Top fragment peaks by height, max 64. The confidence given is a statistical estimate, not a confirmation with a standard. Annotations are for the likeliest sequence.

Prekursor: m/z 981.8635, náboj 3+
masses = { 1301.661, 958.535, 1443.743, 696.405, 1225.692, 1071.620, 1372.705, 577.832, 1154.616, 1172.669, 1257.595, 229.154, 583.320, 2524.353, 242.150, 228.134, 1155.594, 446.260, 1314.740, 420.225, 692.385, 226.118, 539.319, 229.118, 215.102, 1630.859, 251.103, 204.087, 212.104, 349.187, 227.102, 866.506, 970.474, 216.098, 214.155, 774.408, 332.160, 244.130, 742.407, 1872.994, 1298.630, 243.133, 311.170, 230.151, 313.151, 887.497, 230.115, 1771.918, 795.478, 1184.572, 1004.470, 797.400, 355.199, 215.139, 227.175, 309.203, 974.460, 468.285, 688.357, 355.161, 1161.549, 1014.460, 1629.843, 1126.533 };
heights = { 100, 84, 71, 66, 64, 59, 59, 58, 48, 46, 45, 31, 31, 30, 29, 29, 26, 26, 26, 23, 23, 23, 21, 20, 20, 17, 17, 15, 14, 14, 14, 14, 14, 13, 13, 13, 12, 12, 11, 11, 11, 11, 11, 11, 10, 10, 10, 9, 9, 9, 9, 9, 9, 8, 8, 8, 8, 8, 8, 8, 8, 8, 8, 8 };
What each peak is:
446.260 → y4
583.320 → y5 +H
696.405 → y6 +L
795.478 → y7 +V
866.506 → y8 +A
1301.661 → y11 +FC(+57.02)Q
1372.705 → y12 +A
1443.743 → y13 +A
1629.843 → y15 +SV
1771.918 → y17 +AA
2524.353 → y25
349.187 → b2 +(+57.02)-KY
420.225 → b3 +A
774.408 → b7
887.497 → b8 +I
958.535 → b9 +A
1071.620 → b10 +I
1172.669 → b11 +T
1314.740 → b13 +AA
332.160 → b2-NH3
577.832 → b11-H2O²⁺
1225.692 → b12-H2O
692.385 → b14-H2O²⁺
742.407 → b15-NH3²⁺
212.104 → int(AAS-H2O)
215.139 → int(IT)
226.118 → int(TAA-H2O)
230.115 → int(AAS)
242.150 → int(VAA)
243.133 → int(EI)
244.130 → int(TAA)
355.199 → int(PTGV)
468.285 → int(PTGVI)
539.319 → int(PTGVIA)
Candidate: (+57.02)-KYAPTGVIAITAASVAAFC(+57.02)QAVLHGEIK
Confidence: 65%
Could also be: K(+57.02)YAPTGVIAITAASVAAFC(+57.02)QAVLHGEIK, 5%; anything else, 30%
Observed mass: 2942.569 Da

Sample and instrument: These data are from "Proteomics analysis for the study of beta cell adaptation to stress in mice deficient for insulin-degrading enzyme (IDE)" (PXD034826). The sample comes from Mus musculus. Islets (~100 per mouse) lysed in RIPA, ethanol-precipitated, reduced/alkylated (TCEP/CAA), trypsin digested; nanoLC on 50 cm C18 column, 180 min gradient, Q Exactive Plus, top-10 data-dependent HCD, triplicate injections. Sample details: strain: NOD; material: pancreatic islets. Digested with trypsin. Fragments with a clear isotope pattern were recalculated as singly charged ions.